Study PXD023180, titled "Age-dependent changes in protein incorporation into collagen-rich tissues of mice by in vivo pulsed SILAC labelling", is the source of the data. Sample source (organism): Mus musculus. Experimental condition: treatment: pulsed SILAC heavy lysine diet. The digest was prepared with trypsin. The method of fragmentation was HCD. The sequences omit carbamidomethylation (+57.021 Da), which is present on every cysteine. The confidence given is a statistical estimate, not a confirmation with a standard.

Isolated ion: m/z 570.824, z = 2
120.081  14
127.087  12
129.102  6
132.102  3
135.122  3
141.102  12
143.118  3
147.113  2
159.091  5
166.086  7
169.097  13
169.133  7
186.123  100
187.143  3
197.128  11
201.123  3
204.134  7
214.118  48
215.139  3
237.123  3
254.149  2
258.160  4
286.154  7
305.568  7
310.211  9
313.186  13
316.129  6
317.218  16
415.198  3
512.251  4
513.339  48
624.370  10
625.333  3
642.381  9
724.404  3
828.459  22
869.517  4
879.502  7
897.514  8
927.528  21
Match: NVVWEPVLGK
Reliability: confident
Formula: C54H85N13O14
Calculated monoisotopic mass: 1139.6339 Da
Intensity explained: 76%
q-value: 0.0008
From protein: Collagen alpha-1(XII) chain (Col12a1, Q60847)
Location: 1583-1592
Precursor neutral mass: 1139.633 Da
Cleavage: one end was not made by the enzyme
Order not shown by the fragments: N1-V2, P6-V7
Labelled peaks:
- 129.102: y1-H2O
- 147.113: y1
- 159.091: Imm-W
- 169.133: internal PV-CO
- 186.123: a2
- 197.128: internal PV
- 204.134: y2
- 214.118: b2
- 258.160: internal VW-CO
- 286.154: internal VW
- 310.211: internal PVL
- 313.186: b3
- 316.129: internal WE
- 317.218: y3
- 415.198: internal VWE
- 512.251: internal VWEP
- 513.339: y5
- 624.370: y6-H2O
- 642.381: y6
- 828.459: y7
- 927.528: y8